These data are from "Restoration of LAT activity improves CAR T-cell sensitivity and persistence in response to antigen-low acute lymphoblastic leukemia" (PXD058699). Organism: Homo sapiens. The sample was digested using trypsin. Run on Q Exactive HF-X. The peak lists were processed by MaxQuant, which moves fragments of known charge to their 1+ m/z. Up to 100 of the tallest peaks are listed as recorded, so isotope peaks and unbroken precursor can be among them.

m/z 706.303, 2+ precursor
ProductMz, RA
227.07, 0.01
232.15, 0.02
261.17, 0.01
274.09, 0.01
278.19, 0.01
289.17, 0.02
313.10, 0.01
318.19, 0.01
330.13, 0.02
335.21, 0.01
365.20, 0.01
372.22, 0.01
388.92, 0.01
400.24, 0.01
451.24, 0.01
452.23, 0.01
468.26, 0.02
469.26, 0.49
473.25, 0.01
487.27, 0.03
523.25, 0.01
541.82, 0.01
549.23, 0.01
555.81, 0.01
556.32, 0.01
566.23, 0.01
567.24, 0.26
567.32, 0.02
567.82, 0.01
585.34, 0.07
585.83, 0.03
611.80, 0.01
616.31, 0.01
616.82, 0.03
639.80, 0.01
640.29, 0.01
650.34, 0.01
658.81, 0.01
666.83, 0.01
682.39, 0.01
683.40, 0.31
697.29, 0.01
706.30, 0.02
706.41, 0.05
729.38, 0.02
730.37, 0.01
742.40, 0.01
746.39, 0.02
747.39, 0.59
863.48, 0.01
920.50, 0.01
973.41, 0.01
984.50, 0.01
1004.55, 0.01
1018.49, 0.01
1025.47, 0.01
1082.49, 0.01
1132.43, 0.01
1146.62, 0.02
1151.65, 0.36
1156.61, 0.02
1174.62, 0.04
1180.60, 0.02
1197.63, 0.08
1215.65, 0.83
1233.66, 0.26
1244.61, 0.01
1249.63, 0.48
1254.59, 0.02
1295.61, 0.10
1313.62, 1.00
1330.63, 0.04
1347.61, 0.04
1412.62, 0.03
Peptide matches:
#1 S(+79.97)R(+6.02)GPT(+79.97)PPAM(+15.99)GPR(+6.02), probability 99%
Modified residues: phosphorylation on S1, a heavy SILAC label on R2, phosphorylation on T5, oxidation on M9 and a heavy SILAC label on R12
Monoisotopic mass: 1410.5919 Da
Share of listed intensity explained: 25%
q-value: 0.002
Protein's organism: Homo sapiens
Precursor neutral mass: 1410.591 Da
Residues whose order the peaks leave open: P4-T5, P7-M9, P11-R12
Fragment matches: [(278.19, "y2"), (335.21, "y3"), (650.34, "y6"), (747.39, "y7"), (1025.47, "y9"), (1082.49, "y10"), (1244.61, "y11"), (330.13, "b2"), (261.17, "y2-NH3"), (318.19, "y3-NH3"), (683.40, "y7-CH4SO"), (730.37, "y7-NH3"), (984.50, "y10-H3PO4"), (1018.49, "y10-CH4SO"), (1146.62, "y11-H3PO4"), (1180.60, "y11-CH4SO"), (232.15, "b2-H3PO4"), (313.10, "b2-NH3"), (289.17, "b3-H3PO4"), (567.24, "b5-H3PO4"), (706.30, "parent++")]